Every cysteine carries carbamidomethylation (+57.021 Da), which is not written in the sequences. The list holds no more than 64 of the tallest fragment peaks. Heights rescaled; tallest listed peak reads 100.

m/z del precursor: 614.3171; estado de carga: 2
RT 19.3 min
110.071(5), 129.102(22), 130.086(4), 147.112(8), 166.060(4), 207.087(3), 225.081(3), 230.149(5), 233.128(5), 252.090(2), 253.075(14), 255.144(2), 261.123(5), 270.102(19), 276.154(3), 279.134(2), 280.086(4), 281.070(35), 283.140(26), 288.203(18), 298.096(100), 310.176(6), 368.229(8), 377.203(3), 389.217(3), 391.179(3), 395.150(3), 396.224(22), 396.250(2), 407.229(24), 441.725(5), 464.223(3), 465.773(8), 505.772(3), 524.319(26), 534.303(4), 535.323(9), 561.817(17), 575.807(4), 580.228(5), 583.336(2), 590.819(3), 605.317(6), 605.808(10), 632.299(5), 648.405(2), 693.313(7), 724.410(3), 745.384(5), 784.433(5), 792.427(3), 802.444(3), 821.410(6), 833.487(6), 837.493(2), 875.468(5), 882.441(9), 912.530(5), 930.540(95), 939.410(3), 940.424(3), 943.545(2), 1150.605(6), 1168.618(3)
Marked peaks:
ion	m/z
y1	147.11
y2	310.18
y3	407.23
y4	535.32
y5	648.41
y7	833.49
y8	930.54
y8(2+)	465.77
y9(2+)	534.30
b2	298.10
b3	395.15
b5	580.23
b6	693.31
b7	821.41
y1-H2O	129.10
y1-NH3	130.09
y3-H2O	389.22
b2-H2O	280.09
a2	270.10
p-H2O(2+)	605.32
p-NH3(2+)	605.81
internal PY-CO	233.13
internal PY	261.12
internal PGQ	283.14
internal PGQI	396.22
internal PGQIK	524.32
immonium H	110.07
Best candidate: CHPGQIKPYK
Confidence: 0.99
Calculated mass: 1226.6230 Da | Error: -2.7 ppm | Bonds covered: 8 of 9 | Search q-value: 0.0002 | Taxon: Prevotella intermedia | Cleavage: one end was not made by the enzyme | Residues whose order the peaks leave open: G4-Q5

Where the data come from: The origin of the sample is Prevotella intermedia ATCC 25611 = DSM 20706. Recorded for this sample: strain: ATCC 25611. The protease used was trypsin. MS instrument: Orbitrap Fusion Lumos.